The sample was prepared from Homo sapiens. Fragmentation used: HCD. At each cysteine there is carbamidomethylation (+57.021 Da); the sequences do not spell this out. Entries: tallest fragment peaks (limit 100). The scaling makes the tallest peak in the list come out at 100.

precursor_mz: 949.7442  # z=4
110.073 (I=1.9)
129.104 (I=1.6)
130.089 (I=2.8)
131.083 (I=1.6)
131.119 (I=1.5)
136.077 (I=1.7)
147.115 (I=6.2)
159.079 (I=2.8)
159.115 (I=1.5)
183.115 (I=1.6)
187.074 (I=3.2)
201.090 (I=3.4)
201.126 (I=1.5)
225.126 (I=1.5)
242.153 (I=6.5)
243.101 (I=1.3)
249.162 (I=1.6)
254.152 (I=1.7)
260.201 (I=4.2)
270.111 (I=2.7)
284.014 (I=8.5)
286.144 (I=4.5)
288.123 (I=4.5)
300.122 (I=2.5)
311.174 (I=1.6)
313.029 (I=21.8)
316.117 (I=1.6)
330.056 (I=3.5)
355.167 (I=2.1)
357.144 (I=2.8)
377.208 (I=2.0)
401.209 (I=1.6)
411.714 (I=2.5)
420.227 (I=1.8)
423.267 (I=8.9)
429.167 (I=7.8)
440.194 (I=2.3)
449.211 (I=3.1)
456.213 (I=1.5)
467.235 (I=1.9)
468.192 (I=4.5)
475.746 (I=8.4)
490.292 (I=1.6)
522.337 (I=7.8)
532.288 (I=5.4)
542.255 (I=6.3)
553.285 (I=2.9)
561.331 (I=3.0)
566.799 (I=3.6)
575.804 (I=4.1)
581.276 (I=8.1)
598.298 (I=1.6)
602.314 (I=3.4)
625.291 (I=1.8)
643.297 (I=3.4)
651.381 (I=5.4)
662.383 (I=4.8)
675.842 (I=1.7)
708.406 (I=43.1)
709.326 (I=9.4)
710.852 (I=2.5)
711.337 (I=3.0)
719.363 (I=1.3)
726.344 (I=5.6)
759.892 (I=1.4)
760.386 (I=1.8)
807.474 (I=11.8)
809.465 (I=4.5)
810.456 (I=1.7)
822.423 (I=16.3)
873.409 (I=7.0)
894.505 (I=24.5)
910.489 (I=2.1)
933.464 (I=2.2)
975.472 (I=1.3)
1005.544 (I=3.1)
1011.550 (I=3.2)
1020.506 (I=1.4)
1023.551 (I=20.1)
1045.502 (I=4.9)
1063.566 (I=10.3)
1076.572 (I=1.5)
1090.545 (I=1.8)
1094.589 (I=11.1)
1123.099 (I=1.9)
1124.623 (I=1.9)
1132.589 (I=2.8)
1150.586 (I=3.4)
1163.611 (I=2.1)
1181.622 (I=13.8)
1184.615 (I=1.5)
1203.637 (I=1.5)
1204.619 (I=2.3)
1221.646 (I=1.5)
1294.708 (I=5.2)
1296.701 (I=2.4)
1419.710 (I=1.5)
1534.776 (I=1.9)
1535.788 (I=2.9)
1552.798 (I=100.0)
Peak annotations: {"y1": 147.12, "y2": 260.20, "y3": 423.27, "y4": 522.34, "y5": 651.38, "y6": 708.41, "y7": 807.47, "y8": 894.51, "y9": 1023.55, "y10": 1094.59, "y11": 1181.62, "y12": 1294.71, "y1-18": 129.10, "y1-17": 130.09, "y9-18": 1005.54, "y10-18": 1076.57, "y11-18": 1163.61, "b17-17^2+": 933.46, "int. GT-28": 131.08, "int. GT": 159.08, "int. TV-18": 183.12, "int. GE": 187.07, "int. AE": 201.09, "int. TV": 201.13, "int. IQ": 242.15, "int. PDG": 270.11, "int. VGE": 286.14, "int. SAE": 288.12, "int. LSAE": 401.21, "int. GEVY": 449.21, "int. SDQH": 468.19, "Imm-H": 110.07, "Imm-Y": 136.08}
Possible sequences: {"RILPDGTVDGTRDRSDQHIQLQLSAESVGEVYIK": "very likely"}
Modifications: none | Elemental formula: C162H267N49O56 | Mass error: -2.0 ppm | Backbone bonds with an ion: 12 of 33 | Observed mass: 3794.948 Da | Order taken from the database: R1-Q22